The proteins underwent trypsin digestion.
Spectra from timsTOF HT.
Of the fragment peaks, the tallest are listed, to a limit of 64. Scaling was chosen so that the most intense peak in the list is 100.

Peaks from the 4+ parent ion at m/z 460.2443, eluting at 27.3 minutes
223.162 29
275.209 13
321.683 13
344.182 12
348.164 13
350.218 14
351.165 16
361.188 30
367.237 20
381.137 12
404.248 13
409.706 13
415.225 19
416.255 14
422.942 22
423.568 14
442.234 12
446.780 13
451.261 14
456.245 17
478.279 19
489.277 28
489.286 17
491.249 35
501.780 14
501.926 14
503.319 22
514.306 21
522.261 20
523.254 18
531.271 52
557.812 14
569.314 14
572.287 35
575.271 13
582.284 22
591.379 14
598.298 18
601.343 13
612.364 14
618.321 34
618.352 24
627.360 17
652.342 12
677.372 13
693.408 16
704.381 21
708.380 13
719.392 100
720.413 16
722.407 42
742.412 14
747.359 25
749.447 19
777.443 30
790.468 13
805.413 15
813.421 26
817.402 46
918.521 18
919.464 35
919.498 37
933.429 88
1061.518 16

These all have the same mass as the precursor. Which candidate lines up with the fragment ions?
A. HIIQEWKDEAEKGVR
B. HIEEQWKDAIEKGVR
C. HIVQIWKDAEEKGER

Candidate C. Count of matched b and y ions: 1 for A, 2 for B and 11 for C.

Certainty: 99%
Ions assigned:
350.218	b3
361.188	y3
409.706	y7++
478.279	b4
489.277	y4
501.780	b8-H2O++
522.261	y9-H2O++
531.271	y9++
618.321	y5
747.359	y6
749.447	a6
777.443	b6
933.429	y8
1061.518	y9